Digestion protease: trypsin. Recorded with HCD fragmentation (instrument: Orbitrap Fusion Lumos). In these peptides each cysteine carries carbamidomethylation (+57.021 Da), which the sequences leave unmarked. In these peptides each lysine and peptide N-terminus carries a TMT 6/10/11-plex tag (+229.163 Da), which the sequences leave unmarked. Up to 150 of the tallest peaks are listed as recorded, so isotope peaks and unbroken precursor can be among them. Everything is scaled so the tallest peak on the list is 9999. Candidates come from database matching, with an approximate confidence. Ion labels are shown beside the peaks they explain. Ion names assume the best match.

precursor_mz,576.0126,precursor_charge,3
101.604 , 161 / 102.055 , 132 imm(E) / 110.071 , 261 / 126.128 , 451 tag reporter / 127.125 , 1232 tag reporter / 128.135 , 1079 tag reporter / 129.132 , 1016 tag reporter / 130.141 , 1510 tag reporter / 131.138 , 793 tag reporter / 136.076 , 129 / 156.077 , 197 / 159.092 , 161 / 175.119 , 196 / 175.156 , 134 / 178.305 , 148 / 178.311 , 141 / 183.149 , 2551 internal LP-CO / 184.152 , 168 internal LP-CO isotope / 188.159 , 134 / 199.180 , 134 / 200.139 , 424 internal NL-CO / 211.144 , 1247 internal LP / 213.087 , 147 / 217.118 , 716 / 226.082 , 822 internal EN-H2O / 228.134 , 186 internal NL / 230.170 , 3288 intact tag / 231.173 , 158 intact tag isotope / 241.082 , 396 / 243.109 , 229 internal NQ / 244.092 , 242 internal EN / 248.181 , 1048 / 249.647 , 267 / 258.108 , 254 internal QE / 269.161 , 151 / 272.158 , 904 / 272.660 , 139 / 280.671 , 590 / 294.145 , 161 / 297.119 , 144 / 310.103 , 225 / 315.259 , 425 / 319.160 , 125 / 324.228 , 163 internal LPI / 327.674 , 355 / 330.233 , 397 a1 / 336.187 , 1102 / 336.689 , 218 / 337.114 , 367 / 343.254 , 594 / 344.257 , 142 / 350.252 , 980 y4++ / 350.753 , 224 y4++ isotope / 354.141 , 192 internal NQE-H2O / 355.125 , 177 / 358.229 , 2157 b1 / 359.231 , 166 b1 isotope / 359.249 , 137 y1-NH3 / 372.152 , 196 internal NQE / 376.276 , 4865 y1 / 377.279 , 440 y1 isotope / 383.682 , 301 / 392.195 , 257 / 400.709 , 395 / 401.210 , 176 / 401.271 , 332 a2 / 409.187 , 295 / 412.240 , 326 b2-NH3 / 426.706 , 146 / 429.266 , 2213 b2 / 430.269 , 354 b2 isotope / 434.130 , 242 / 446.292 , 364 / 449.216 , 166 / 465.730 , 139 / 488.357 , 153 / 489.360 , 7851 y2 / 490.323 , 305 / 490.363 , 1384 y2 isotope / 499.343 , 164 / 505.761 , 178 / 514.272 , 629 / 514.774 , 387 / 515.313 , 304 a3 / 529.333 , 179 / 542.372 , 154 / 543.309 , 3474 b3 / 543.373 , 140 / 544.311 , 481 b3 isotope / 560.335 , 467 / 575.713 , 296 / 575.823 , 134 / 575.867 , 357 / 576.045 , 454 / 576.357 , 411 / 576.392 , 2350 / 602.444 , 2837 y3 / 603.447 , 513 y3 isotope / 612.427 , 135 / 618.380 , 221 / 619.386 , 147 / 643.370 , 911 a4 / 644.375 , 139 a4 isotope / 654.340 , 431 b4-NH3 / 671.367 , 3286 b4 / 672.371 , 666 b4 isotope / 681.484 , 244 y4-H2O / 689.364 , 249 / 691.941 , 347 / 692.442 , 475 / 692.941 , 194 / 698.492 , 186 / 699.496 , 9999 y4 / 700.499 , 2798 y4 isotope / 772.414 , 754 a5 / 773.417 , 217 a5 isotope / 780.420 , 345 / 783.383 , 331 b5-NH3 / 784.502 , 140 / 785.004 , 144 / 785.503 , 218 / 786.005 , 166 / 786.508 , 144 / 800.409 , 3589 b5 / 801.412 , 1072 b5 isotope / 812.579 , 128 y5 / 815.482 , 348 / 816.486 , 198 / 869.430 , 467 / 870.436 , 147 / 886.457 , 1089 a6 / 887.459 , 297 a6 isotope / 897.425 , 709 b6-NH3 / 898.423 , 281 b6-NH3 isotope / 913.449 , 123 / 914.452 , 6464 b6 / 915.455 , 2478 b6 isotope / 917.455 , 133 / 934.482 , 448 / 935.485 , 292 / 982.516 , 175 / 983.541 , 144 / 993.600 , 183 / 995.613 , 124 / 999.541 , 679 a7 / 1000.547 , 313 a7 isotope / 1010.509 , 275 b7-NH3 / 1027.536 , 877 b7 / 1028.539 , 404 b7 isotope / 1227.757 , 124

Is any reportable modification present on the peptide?
None.

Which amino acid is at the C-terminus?
Lysine (K)

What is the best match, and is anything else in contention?
QANQENLPILK
Confidence: 0.99

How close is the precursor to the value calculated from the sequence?
Theory gives m/z 576.0136; the error is then -1.8 ppm.

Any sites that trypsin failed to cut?
No, none.

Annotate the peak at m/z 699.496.
Peak at m/z 699.496, assigned y4: the last 4 residues (PILK), charge 1+.

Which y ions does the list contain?
y1, y2, y3, y4 and y5.